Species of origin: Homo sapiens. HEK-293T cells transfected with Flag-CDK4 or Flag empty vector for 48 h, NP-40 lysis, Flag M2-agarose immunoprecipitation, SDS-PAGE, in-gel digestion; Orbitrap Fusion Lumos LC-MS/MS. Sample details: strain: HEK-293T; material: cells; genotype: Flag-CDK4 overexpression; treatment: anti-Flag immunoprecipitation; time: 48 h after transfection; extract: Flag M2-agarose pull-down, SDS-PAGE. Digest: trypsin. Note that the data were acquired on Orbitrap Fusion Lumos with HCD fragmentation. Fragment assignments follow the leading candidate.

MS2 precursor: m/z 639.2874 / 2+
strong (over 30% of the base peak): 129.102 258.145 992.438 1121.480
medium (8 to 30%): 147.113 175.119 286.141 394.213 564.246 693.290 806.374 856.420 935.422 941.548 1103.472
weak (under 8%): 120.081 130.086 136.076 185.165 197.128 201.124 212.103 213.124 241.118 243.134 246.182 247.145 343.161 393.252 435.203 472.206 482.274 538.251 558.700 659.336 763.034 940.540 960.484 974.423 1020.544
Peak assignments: {"y1 +R": 175.119, "y3 +ME": 435.203, "y4 +E": 564.246, "y5 +E": 693.290, "y6 +L": 806.374, "y7 +E": 935.422, "y8 +G": 992.438, "y9 +E": 1121.480, "b2 +(+57.02)-VE": 286.141, "b3 +G": 343.161, "b4 +E": 472.206, "b8": 974.423, "a1": 129.102, "a2": 258.145, "internal EL": 243.134}
Best candidate: (+57.02)-VEGELEEMER (80%); or something unlisted (20%)
Measured neutral mass: 1276.560 Da